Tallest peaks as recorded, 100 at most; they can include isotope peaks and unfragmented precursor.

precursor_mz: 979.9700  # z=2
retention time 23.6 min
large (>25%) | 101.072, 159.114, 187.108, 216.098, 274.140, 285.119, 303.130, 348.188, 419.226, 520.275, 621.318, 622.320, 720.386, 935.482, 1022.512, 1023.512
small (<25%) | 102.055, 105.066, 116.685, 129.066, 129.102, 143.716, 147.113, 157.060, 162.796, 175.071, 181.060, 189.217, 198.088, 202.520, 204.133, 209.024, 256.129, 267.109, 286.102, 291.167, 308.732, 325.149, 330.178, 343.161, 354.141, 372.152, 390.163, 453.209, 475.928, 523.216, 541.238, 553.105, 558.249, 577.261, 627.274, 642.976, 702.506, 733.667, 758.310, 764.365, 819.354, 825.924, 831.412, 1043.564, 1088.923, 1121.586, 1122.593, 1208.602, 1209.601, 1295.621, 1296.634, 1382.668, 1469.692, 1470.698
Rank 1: SVSSQSSSSVSSQVTTAGSGK selected as M+1
Estimated confidence: 90%
Theoretical neutral mass: 1956.9236 Da; Share of listed intensity explained: 81%; Organism: Homo sapiens; Observed mass: 1957.925 Da (M+1 peak)
Assignments: 621.318 y7, 187.108 b2, 159.114 a2, 348.188 y4, 1022.512 y11, 419.226 y5, 520.275 y6, 303.130 int SSQ, 1023.512 y11 iso1, 216.098 int SQ, 101.072 immonium Q, 720.386 y8, 285.119 int SSQ-H2O, 274.140 b3, 935.482 y10, 622.320 y7 iso1, 204.133 y2, 198.088 int SQ-H2O, 291.167 y3, 129.102 y1-H2O, 1122.593 y12 iso1, 157.060 int SS-H2O, 175.071 int SS, 390.163 int SSQS, 147.113 y1, 1469.692 y16, 129.066 int AG, 256.129 b3-H2O, 1470.698 y16 iso1, 343.161 b4-H2O, 1208.602 y13, 1296.634 y14 iso1, 1382.668 y15, 1121.586 y12, 1209.601 y13 iso1, 558.249 b6-H2O, 1295.621 y14, 330.178 y4-H2O, 831.412 y9-NH3, 819.354 b9-H2O

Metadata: Derived from Homo sapiens. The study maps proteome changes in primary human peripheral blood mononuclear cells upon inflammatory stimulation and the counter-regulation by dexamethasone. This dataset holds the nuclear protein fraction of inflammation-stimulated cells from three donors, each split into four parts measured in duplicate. Sample details: material: peripheral blood mononuclear cells; treatment: inflammatory stimulation; extract: nuclear proteins; method: Q Exactive LC-MS/MS. Digest: trypsin. Peptides were fragmented with HCD.